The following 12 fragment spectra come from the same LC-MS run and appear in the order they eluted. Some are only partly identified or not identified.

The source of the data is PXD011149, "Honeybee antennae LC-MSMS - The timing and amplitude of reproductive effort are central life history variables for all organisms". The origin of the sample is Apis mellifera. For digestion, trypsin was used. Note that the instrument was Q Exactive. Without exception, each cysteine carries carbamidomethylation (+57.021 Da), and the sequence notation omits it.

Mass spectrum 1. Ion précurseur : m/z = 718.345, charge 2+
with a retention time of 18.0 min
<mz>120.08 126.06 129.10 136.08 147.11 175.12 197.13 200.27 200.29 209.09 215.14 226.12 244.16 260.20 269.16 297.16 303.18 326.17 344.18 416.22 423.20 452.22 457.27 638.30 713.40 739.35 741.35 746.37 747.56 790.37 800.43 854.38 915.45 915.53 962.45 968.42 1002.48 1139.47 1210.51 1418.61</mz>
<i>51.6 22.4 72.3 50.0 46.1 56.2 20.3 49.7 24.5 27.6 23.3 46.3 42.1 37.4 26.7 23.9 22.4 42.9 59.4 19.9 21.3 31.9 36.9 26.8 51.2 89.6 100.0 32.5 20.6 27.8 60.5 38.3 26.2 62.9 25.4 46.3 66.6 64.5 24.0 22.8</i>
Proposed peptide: AASGFSDSPTVGSPR - fairly high
Assigned peaks:
  1002.48 y10
  800.43 y8
  175.12 y1
  120.08 immonium F
  713.40 y7
  638.30 y13-H2O++
  915.45 y9
  416.22 y4

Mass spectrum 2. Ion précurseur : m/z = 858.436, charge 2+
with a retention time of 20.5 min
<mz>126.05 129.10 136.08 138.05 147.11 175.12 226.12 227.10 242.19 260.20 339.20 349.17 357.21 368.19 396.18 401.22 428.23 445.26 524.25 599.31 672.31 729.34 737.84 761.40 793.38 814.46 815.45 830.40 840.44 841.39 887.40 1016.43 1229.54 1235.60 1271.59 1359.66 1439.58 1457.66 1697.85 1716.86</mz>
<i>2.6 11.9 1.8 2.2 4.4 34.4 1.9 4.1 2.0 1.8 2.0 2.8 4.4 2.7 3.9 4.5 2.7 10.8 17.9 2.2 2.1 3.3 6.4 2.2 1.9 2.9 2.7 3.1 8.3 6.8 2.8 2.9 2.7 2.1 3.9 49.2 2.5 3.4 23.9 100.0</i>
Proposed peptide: LKDINVENTEDNRR - fairly high
Assigned peaks:
  1359.66 y11
  175.12 y1
  445.26 y3
  737.84 y12++
  357.21 b3
  1271.59 b11
  1457.66 y12-NH3
  729.34 y12-NH3++
  1016.43 y8-NH3
  887.40 y7-NH3
  1229.54 y10-NH3
  428.23 y3-NH3
  672.31 y5-NH3
  339.20 b3-H2O
  242.19 b2
  793.38 y13-NH3++

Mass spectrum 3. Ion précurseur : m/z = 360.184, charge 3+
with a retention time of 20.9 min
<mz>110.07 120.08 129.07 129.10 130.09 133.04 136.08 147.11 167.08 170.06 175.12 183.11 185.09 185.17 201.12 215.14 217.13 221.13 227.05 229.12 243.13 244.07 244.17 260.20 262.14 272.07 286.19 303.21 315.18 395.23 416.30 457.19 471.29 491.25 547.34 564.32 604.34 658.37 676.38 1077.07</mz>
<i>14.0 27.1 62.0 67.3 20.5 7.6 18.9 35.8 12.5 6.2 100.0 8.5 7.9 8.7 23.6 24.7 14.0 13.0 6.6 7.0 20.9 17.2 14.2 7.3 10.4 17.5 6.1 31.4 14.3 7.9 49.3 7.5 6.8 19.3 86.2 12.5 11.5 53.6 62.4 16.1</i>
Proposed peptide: ECLEMLKR - high
Assigned peaks:
  175.12 y1
  547.34 y4
  676.38 y5
  658.37 y5-H2O
  416.30 y3
  303.21 y2
  215.14 internal-LE-CO
  243.13 internal-LE
  272.07 b2-H2O
  395.23 y6++
  133.04 immonium C(cam)
  286.19 y2-NH3

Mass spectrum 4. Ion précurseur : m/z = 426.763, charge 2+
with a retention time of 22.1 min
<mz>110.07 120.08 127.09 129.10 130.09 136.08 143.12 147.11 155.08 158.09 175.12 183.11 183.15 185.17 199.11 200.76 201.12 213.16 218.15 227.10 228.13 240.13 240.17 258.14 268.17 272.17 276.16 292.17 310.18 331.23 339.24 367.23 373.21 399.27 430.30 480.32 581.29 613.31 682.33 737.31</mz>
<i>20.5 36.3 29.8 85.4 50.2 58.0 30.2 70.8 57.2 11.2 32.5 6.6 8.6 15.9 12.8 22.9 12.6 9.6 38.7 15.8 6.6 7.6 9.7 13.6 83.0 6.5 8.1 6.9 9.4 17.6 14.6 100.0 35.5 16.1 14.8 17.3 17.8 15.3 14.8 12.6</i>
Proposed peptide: VVAPIPEK - medium
Assigned peaks:
  367.23 b4
  129.10 y1-H2O
  268.17 internal-VAP
  147.11 y1
  130.09 y1-NH3
  373.21 y3
  480.32 b5
  339.24 a4
  258.14 y2-H2O
  276.16 y2

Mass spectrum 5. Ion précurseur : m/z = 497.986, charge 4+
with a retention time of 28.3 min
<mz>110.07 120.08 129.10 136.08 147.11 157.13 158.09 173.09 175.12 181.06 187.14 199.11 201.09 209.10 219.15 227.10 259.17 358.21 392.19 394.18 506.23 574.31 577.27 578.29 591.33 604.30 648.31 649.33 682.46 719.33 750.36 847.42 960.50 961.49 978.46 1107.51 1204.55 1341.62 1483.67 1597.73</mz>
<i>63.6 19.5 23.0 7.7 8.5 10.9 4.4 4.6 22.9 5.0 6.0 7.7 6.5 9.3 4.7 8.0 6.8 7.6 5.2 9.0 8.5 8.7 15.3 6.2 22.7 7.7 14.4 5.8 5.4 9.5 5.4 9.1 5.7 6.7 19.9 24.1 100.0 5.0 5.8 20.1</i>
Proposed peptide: not identified
Some peaks fit a peptide that may have been co-isolated: ALAHNAAHPEEEEPYRR (4+), giving y1 175.12, y4 591.33, y7 978.46, y8 1107.51, y10 1341.62, y13 1597.73

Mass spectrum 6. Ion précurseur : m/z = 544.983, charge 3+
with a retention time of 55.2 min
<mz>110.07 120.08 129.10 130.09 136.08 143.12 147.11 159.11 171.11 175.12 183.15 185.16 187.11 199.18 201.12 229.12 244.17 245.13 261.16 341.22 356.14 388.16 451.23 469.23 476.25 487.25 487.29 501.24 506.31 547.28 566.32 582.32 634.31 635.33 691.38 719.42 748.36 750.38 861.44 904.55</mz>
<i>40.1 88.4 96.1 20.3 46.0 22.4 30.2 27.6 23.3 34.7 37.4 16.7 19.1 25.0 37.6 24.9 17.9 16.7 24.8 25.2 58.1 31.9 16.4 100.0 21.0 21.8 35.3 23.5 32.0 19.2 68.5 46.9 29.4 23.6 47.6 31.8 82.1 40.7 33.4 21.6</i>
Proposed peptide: not identified

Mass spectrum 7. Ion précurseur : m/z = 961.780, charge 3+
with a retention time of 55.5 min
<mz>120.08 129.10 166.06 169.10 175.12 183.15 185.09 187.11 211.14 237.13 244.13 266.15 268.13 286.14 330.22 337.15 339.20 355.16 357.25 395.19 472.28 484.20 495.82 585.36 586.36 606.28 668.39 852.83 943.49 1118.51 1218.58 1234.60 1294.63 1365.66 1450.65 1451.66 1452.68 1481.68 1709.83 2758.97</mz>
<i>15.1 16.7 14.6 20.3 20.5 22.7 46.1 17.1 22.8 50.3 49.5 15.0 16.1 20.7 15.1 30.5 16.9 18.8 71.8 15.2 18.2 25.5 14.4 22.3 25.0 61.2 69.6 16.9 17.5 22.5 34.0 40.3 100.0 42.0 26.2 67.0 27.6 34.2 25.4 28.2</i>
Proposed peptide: [Acetyl]-AATSEEPSVMEPSQTNSGQNQPVDPLK - low
Assigned peaks:
  357.25 y3
  668.39 y6
  185.09 b2
  484.20 b5-H2O
  1709.83 y16
  1118.51 y21-NH3++
  286.14 b3
  355.16 b4-H2O
  472.28 y4
  129.10 y1-H2O
  268.13 b3-H2O

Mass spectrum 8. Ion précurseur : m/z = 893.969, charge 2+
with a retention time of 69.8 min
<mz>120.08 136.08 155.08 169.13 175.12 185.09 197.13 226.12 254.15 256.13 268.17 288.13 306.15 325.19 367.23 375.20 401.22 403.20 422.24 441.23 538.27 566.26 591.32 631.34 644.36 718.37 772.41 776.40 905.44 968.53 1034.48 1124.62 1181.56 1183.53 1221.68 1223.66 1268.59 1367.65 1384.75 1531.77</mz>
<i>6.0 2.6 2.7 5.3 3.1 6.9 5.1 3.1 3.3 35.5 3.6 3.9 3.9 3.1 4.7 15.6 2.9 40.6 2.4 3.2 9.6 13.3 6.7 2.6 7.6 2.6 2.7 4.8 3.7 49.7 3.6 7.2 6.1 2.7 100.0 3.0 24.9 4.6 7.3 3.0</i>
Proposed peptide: unknown
Some peaks fit a peptide that may have been co-isolated: FASLVSFEENAPGYVR (2+), giving y1 175.12, b3 306.15, y5 591.32, y7 776.40, y8 905.44, y10 1181.56, y11 1268.59, y12 1367.65

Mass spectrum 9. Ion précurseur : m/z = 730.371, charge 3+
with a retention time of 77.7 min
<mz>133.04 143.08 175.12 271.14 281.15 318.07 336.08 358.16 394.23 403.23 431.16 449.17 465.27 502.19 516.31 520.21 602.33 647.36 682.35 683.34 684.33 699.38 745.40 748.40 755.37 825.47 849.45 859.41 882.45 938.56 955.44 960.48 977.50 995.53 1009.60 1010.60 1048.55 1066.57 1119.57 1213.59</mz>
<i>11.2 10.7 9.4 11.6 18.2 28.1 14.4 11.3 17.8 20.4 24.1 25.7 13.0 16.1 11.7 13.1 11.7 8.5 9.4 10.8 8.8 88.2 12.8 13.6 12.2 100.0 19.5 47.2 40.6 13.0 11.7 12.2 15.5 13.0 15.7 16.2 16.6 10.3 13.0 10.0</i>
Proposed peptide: LGPLGFLSTEDTVCPGNNGLK - low
Assigned peaks:
  699.38 y7
  859.41 y8
  602.33 y6
  133.04 immonium C(cam)
  1213.59 b12-H2O
  682.35 y7-NH3

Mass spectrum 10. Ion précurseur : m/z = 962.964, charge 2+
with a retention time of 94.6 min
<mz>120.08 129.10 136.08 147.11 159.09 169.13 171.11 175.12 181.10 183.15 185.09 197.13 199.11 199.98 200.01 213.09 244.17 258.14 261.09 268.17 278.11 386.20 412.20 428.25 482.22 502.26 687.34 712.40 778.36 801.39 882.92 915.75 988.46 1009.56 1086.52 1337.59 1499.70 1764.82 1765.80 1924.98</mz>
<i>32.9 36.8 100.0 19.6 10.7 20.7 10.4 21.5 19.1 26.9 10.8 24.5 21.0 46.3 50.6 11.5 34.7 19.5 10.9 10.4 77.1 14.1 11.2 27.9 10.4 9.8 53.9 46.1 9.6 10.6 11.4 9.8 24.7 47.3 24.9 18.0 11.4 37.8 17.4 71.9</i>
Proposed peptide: not identified

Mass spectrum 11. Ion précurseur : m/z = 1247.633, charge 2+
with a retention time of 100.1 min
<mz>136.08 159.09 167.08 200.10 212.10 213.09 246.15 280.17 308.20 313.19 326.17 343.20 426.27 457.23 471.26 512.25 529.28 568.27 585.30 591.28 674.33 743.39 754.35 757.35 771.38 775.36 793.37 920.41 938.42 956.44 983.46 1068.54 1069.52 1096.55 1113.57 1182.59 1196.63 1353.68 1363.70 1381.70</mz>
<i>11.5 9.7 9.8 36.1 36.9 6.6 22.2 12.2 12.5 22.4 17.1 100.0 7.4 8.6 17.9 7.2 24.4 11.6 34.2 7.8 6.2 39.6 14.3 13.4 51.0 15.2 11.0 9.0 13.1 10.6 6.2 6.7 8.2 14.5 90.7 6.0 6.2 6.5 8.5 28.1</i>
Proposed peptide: AQLYDTTYKPSIPPIYNWPNL - fairly high
Assigned peaks:
  343.20 y3
  1113.57 y9
  771.38 internal-PPIYNW
  212.10 internal-PN
  200.10 b2
  585.30 internal-PPIYN
  1381.70 b12
  529.28 y4
  313.19 b3
  246.15 y2
  471.26 internal-PPIY
  326.17 y3-NH3
  775.36 b7-H2O
  1096.55 y9-NH3
  938.42 b8-H2O
  308.20 internal-IPP
  136.08 immonium Y
  793.37 b7
  956.44 b8
  159.09 immonium W
  1363.70 b12-H2O
  591.28 b5
  426.27 internal-KPSI
  512.25 y4-NH3
  674.33 internal-PIYNW

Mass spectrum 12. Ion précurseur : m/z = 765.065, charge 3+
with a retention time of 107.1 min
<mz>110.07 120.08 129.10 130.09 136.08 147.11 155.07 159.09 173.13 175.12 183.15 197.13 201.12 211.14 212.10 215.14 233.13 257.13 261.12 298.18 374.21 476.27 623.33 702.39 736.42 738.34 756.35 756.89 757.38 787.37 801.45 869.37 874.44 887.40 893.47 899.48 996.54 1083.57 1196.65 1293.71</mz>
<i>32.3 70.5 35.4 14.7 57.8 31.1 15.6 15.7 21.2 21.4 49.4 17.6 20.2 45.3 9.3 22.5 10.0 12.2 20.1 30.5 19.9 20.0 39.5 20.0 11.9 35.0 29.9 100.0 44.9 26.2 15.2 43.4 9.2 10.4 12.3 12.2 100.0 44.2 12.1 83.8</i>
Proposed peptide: ELDLGNNMIPLSPYLFSELK - high
Assigned peaks:
  996.54 y8
  1293.71 y11
  120.08 immonium F
  136.08 immonium Y
  183.15 internal-IP-CO
  211.14 internal-IP
  1083.57 y9
  869.37 b8-H2O
  623.33 y5
  129.10 y1-H2O
  738.34 b7-H2O
  147.11 y1
  298.18 internal-PLS
  756.35 b7
  215.14 a2
  173.13 internal-LS-CO
  201.12 internal-LS
  261.12 internal-PY
  476.27 y4
  374.21 internal-PYL
  130.09 y1-NH3
  899.48 y7
  1196.65 y10
  736.42 y6
  887.40 b8
  233.13 internal-PY-CO